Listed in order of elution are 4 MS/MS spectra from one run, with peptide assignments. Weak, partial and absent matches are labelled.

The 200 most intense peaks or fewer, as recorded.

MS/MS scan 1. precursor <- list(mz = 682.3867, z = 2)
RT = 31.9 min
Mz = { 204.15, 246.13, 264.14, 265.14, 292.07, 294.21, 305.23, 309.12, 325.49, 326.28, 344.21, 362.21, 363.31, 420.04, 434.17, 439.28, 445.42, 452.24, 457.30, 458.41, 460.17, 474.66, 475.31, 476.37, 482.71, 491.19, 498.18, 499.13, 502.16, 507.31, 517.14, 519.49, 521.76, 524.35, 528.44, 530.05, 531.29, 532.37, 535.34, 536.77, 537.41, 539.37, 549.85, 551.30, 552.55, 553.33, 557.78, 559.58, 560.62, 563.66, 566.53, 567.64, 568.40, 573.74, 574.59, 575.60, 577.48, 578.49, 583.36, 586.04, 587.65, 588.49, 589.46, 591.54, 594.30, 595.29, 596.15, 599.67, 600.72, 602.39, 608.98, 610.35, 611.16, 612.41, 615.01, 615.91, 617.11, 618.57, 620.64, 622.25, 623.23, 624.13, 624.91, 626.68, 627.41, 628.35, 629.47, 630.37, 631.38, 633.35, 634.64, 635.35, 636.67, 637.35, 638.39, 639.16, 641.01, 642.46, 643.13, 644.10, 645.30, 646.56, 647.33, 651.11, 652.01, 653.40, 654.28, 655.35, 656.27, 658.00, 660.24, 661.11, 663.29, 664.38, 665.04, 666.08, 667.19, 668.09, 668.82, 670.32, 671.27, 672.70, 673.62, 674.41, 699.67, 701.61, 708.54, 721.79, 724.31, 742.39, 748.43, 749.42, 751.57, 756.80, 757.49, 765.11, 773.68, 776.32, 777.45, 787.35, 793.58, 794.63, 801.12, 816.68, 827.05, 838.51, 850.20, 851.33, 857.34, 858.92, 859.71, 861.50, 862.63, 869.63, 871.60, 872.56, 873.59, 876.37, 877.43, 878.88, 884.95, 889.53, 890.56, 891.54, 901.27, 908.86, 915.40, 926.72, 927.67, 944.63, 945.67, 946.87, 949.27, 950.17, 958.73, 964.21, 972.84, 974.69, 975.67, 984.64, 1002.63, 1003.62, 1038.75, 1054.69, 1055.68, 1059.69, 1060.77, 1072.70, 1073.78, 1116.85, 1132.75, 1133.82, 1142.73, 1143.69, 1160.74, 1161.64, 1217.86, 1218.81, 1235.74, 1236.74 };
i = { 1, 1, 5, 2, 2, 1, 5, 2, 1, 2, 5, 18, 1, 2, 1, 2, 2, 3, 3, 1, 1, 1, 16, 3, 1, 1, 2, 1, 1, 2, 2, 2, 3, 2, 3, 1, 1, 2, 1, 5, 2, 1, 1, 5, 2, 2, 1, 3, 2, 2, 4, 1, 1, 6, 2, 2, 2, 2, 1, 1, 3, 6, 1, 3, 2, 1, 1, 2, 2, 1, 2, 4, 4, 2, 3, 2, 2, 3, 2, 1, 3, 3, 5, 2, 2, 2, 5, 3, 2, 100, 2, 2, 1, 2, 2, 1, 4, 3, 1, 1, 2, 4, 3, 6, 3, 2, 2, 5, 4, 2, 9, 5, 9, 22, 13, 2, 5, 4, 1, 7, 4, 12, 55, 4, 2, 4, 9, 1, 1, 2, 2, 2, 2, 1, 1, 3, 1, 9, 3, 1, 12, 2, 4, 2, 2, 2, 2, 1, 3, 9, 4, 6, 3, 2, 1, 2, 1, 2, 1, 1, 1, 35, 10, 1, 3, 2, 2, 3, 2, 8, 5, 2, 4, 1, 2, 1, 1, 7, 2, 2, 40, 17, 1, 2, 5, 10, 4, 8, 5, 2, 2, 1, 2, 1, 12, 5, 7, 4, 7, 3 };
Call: (cam)-SFQSRLLLGTGK, moderate, 75%
Annotated peaks: {"264.14": "a2", "305.23": "y3", "344.21": "y4-H2O", "362.21": "y4", "363.31": "y4 isotope", "457.30": "y5-H2O", "458.41": "y5-H2O isotope", "475.31": "y5", "476.37": "y5 isotope", "588.49": "y6", "589.46": "y6 isotope", "645.30": "b5-H2O", "663.29": "b5", "673.62": "precursor-H2O++", "776.32": "b6", "777.45": "b6 isotope", "889.53": "b7", "890.56": "b7 isotope", "926.72": "y9-H2O", "944.63": "y9", "945.67": "y9 isotope", "1002.63": "b8", "1003.62": "b8 isotope", "1055.68": "y10-NH3", "1059.69": "b9", "1060.77": "b9 isotope", "1072.70": "y10", "1073.78": "y10 isotope", "1142.73": "b10-H2O", "1160.74": "b10", "1161.64": "b10 isotope"}

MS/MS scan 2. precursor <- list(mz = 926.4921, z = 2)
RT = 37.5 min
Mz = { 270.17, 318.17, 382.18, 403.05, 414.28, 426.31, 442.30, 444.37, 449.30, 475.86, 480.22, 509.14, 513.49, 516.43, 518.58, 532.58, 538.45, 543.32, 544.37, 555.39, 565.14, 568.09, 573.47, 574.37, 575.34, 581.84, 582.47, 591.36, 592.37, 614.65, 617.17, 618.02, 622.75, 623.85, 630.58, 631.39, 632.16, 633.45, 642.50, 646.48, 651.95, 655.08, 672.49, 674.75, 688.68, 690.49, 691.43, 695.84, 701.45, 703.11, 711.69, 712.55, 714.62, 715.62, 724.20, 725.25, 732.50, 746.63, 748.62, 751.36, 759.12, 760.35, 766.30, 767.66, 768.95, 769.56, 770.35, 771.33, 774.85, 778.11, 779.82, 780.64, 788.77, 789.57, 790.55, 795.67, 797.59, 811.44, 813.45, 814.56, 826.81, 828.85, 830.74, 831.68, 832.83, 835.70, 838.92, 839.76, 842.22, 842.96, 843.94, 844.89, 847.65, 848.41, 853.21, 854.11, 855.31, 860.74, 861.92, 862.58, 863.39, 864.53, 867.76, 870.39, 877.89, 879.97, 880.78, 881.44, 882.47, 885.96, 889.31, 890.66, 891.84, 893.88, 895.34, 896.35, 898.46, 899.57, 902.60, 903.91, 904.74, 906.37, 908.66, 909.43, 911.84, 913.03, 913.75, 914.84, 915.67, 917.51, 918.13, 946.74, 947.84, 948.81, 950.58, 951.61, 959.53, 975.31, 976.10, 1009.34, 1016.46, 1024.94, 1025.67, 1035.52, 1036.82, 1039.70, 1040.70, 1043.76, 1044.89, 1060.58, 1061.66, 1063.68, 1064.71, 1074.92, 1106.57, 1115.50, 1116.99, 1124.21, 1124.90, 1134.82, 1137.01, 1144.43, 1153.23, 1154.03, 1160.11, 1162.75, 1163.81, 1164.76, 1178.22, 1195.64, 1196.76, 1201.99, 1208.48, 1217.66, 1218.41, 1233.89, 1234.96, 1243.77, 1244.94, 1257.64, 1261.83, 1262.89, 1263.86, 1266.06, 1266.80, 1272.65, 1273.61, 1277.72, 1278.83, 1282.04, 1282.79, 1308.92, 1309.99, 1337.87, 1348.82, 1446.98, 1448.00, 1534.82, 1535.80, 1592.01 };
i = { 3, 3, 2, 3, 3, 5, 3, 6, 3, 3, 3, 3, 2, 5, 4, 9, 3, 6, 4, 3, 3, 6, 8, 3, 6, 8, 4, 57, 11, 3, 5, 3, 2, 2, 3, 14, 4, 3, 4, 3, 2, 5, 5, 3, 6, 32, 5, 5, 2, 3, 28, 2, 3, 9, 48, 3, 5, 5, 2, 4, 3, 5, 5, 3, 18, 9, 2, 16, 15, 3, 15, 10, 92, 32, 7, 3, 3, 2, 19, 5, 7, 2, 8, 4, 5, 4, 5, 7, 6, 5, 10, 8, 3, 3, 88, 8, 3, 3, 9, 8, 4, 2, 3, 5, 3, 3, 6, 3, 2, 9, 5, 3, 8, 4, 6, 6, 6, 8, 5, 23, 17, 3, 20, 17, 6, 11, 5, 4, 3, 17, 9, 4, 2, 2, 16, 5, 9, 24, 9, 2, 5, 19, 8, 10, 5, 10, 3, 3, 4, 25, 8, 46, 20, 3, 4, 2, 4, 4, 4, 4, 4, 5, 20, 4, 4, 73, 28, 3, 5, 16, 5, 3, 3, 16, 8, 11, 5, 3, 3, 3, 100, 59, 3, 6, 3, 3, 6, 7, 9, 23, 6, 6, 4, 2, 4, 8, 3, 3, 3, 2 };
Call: ISDDIIRHIVVKE(cam)EE, very weak, 35%; or ISDDIIRHIVVK(cam)EEE, very weak, 35%
Annotated peaks for the leading candidate: {"532.58": "b9++", "591.36": "y4", "592.37": "y4 isotope", "690.49": "y5", "691.43": "y5 isotope", "711.69": "y11++", "768.95": "y12++", "788.77": "b13++", "813.45": "b7", "814.56": "b7 isotope", "853.21": "b14++", "902.60": "y7", "917.51": "precursor-H2O++", "950.58": "b8", "951.61": "b8 isotope", "1039.70": "y8", "1040.70": "y8 isotope", "1063.68": "b9", "1064.71": "b9 isotope", "1162.75": "b10", "1163.81": "b10 isotope", "1195.64": "y9", "1196.76": "y9 isotope", "1243.77": "b11-H2O", "1244.94": "b11-H2O isotope", "1261.83": "b11", "1262.89": "b11 isotope"}

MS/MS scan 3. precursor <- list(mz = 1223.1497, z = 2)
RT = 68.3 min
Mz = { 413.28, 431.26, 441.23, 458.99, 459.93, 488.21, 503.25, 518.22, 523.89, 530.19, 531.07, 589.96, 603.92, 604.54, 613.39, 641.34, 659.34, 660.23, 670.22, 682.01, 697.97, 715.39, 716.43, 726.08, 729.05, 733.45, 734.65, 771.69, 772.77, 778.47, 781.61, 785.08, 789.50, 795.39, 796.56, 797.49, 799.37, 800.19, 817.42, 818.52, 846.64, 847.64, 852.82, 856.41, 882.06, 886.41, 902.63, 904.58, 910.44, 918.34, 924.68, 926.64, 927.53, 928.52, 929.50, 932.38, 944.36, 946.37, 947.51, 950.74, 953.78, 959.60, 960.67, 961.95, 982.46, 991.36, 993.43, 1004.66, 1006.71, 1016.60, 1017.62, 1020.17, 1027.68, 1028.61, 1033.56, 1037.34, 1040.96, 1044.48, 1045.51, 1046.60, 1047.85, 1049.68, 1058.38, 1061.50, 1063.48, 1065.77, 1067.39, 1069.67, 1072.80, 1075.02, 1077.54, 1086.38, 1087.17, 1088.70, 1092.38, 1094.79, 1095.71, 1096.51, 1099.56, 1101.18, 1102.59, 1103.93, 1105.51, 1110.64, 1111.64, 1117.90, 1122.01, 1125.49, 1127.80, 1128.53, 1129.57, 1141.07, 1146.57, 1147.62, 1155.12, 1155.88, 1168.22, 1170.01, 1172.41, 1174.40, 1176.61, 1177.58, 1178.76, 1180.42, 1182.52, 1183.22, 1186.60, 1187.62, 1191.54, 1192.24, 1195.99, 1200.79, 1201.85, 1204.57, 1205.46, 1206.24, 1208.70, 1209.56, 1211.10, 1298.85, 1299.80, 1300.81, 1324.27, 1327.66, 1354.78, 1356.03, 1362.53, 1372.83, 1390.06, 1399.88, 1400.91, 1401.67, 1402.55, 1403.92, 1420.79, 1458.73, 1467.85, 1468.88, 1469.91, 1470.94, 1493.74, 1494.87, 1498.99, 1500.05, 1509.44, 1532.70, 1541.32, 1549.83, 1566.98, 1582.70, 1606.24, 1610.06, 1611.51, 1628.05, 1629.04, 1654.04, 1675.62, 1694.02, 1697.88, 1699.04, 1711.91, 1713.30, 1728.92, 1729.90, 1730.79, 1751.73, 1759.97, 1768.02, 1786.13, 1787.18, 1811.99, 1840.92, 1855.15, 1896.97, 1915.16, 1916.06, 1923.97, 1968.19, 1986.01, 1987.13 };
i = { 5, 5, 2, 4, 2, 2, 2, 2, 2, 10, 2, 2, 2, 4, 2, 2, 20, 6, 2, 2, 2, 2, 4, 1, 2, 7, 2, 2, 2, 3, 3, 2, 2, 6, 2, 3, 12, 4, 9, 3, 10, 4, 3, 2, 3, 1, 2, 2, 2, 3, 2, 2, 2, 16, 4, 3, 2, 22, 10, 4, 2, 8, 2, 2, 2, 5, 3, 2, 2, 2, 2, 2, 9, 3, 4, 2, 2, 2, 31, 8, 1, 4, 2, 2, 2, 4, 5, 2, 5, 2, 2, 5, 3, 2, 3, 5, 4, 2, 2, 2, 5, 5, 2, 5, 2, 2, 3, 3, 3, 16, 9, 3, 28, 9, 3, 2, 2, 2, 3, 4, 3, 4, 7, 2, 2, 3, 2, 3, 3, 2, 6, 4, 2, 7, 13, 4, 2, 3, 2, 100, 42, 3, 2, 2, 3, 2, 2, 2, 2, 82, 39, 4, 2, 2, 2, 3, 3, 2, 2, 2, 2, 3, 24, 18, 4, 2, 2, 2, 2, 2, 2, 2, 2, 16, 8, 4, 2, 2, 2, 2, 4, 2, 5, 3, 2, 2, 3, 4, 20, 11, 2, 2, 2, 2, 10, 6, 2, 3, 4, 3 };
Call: (fo)-LNGFAEGTEVTPELLLETGVISK, strong, 85%
Matched intensity: 41%
Bonds covered: 11 of 22
Species: Bacillus subtilis
Annotated peaks: {"604.54": "y6", "733.45": "y7", "818.52": "b8", "846.64": "y8", "847.64": "y8 isotope", "947.51": "b9", "959.60": "y9", "960.67": "y9 isotope", "1046.60": "b10", "1072.80": "y10", "1298.85": "y12", "1299.80": "y12 isotope", "1399.88": "y13", "1400.91": "y13 isotope", "1498.99": "y14", "1500.05": "y14 isotope", "1628.05": "y15", "1629.04": "y15 isotope", "1768.02": "y17-H2O", "1786.13": "y17", "1787.18": "y17 isotope", "1915.16": "y18", "1916.06": "y18 isotope", "1968.19": "y19-H2O"}

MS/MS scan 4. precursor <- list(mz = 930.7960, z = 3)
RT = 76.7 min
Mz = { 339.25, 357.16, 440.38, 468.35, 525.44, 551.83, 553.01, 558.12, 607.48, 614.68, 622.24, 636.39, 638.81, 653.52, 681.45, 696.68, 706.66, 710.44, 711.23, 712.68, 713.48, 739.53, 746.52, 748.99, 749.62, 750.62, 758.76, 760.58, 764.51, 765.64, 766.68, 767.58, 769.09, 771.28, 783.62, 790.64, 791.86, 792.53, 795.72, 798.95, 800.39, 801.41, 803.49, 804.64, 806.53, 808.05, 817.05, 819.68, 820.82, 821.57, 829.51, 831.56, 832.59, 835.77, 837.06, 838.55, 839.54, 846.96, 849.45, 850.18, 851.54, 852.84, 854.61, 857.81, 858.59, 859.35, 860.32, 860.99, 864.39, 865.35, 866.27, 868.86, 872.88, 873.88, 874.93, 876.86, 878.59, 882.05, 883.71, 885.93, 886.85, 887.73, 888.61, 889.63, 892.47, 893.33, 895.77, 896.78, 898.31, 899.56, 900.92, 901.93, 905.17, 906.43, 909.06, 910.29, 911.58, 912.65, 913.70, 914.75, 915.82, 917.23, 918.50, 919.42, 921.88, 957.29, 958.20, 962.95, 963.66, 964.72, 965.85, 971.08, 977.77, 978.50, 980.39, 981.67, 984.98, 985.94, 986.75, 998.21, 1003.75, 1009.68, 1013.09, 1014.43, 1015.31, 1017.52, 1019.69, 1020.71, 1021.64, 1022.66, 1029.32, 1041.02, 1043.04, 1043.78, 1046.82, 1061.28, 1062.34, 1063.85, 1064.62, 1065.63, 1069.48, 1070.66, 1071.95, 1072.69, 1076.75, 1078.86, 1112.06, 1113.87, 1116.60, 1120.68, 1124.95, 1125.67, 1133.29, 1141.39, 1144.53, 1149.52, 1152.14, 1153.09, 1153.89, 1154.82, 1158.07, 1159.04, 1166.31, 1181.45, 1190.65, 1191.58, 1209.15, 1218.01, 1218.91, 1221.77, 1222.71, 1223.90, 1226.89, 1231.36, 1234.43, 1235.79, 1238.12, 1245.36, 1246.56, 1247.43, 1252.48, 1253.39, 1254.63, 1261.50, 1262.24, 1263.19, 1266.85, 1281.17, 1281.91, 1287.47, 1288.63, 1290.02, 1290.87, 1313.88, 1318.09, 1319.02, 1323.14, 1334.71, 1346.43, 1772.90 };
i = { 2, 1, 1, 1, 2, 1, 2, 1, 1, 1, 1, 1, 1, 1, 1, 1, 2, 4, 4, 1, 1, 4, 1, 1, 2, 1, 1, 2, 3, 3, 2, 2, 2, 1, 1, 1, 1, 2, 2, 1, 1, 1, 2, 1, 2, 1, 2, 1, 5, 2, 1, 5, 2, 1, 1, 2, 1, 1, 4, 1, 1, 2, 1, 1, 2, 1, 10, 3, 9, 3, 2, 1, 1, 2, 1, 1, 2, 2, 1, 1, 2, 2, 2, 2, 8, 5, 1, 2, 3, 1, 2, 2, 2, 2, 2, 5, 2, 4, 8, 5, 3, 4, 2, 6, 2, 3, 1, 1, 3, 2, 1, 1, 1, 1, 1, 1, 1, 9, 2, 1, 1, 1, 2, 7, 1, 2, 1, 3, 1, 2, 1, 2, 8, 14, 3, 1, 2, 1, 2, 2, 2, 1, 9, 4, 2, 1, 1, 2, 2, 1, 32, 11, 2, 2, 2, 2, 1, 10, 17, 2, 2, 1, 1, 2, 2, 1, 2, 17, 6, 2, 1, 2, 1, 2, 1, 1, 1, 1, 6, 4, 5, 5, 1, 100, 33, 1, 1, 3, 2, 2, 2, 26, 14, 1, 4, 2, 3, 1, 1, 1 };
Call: (cam)-VISWYDNESGYSNRVVDLAAYIAK, weak, 60%
Annotated peaks: {"339.25": "b3-H2O", "710.44": "y13++", "749.62": "y7", "750.62": "y7 isotope", "821.57": "b6", "864.39": "y8", "865.35": "y8 isotope", "963.66": "y9", "964.72": "y9 isotope", "985.94": "y18++", "1043.04": "y19++", "1124.95": "y20++", "1218.01": "y21++", "1261.50": "y22++"}

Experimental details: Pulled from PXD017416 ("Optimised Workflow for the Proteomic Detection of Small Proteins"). Sample species: Bacillus subtilis subsp. subtilis str. 168. Digestion of the proteins employed trypsin. Acquired with CID fragmentation. Low-resolution MS/MS; allow 0.5 m/z on fragment masses.